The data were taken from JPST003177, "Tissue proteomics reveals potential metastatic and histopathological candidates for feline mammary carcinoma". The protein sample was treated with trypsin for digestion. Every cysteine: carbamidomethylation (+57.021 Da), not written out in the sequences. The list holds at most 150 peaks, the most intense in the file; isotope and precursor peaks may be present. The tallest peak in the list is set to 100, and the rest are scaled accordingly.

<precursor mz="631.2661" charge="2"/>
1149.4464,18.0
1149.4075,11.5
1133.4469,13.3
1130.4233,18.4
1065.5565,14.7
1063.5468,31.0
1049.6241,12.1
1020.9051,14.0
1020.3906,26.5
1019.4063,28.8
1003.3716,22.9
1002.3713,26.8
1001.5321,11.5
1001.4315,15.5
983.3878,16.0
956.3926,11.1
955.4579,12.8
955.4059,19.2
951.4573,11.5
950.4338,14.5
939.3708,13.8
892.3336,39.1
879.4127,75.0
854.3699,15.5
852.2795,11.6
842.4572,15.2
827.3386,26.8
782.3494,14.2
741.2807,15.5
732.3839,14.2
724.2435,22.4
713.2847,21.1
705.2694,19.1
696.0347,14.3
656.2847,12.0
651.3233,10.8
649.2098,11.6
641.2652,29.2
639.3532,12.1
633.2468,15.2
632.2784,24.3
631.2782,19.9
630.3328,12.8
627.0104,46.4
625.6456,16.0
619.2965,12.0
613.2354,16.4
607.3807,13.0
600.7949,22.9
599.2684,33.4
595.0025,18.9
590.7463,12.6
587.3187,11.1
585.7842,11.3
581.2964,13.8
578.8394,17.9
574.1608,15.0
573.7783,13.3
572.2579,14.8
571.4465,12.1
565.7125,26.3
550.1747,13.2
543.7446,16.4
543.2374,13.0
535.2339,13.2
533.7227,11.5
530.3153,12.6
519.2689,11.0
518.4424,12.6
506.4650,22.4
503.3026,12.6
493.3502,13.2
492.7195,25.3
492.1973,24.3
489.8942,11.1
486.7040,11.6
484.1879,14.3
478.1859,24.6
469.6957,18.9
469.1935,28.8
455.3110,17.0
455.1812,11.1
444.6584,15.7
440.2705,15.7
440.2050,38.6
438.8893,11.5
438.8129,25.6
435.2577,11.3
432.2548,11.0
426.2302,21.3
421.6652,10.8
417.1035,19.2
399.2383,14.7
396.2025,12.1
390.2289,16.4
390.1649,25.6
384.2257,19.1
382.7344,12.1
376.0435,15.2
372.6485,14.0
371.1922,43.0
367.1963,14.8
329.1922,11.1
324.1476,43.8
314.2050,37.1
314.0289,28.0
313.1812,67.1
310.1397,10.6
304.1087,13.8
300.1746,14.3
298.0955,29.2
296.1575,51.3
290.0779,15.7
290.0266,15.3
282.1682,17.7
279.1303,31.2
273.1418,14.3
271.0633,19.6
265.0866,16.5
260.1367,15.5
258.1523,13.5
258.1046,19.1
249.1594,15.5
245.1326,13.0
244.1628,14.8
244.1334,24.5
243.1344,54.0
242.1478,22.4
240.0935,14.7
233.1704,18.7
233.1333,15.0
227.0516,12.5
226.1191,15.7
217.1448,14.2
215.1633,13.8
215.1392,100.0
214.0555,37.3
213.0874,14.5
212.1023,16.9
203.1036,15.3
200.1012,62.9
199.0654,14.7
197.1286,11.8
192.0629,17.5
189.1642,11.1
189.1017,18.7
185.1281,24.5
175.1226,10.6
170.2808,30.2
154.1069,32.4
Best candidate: LEQWHCEM[Oxidation]L
Confidence: 95%
Modified residues: oxidation on M8; Molecular formula: C54H80N14O17S2; Calculated monoisotopic mass: 1260.5267 Da; Mass error: -7.2 ppm; Explained intensity: 16%; Bond coverage: 6 of 8; Measured neutral mass: 1260.518 Da
Interpreted peaks:
| m/z | ion |
|---|---|
| 215.14 | a2 |
| 243.13 | b2 |
| 371.19 | b3 |
| 599.27 | precursor-CH4SO^2+ |
| 1019.41 | y7 |
| 1002.37 | y7-NH3 |
| 565.71 | b8^2+ |
| 390.16 | y3-H2O |
| 492.20 | b7^2+ |
| 1003.37 | y7-NH3 isotope |
| 955.41 | a7 |
| 705.27 | y5 |
| 1130.42 | b8 |
| 983.39 | b7 |
| 854.37 | b6 |